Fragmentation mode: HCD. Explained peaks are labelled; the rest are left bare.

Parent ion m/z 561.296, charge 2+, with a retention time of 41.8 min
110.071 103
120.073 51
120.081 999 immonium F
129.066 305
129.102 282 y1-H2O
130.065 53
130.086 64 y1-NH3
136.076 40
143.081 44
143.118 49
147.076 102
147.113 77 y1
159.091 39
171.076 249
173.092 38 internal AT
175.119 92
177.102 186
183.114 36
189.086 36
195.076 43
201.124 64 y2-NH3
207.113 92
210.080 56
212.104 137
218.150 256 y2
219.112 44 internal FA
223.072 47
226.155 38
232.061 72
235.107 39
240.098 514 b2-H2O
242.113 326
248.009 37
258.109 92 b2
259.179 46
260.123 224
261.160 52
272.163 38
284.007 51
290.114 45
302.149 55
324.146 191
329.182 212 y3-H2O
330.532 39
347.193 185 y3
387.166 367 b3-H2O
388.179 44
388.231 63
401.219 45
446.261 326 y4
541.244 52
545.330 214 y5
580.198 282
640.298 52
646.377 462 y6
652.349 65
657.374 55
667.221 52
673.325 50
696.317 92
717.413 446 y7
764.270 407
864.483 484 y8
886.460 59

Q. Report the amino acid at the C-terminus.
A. K = lysine.

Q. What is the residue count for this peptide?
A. Its length is 10 residues.

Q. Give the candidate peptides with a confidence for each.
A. EQFATVVEAK
Confidence: 0.99
Runners-up: none

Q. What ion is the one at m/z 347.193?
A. m/z 347.193 is labelled y3, which refers to the last 3 residues (EAK), charge 1+.